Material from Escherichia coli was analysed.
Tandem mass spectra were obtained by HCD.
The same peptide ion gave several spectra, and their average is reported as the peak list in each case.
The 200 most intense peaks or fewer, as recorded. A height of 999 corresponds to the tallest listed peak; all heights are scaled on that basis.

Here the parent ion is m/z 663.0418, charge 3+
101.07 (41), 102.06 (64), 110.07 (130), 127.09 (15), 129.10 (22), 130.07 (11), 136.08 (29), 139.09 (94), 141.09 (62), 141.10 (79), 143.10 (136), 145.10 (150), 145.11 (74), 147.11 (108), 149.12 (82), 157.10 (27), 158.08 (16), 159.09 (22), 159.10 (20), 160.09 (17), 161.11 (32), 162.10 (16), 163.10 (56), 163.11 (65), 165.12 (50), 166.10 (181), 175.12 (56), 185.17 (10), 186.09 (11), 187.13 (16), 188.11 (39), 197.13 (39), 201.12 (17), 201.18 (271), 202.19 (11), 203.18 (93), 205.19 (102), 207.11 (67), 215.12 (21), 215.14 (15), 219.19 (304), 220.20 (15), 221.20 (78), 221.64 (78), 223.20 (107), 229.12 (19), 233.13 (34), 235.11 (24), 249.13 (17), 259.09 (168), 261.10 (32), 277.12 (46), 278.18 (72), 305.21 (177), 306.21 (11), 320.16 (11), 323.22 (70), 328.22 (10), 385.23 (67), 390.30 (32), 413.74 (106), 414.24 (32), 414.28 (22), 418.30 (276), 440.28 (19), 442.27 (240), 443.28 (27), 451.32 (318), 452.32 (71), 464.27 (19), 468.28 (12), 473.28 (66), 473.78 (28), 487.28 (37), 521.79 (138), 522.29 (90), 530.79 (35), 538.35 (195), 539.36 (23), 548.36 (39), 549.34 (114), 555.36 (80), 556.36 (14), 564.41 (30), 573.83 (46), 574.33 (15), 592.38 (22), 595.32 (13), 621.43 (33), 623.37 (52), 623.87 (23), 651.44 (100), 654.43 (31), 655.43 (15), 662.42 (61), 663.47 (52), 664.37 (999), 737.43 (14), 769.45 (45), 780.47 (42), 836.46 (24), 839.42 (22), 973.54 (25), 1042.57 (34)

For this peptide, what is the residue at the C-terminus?
K = lysine.

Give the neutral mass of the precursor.
Evaluating 3 × (m/z − 1.00728) gives 1986.104 Da.

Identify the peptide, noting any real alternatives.
[iTRAQ8plex]-HIVDGFSFELSK[iTRAQ8plex] (confident, 99%)

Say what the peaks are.
102.06 imm(E); 110.07 imm(H); 221.64 b1++; 278.18 b2++; 305.21 tag ion; 306.21 tag ion 13C; 385.23 b4++; 413.74 b5++; 414.24 b5++ 13C; 414.28 a1; 442.27 b1; 443.28 b1 13C; 451.32 y1; 452.32 y1 13C; 464.27 y5++; 487.28 b6++; 521.79 b7-H2O++; 522.29 b7-H2O++ 13C; 530.79 b7++; 538.35 y2; 539.36 y2 13C; 555.36 b2; 556.36 b2 13C; 595.32 b8-H2O++; 651.44 y3; 654.43 b3; 655.43 b3 13C; 769.45 b4; 780.47 y4; 973.54 b6; 1042.57 b7-H2O

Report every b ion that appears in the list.
b1, b2, b3, b4, b5, b6 and b7.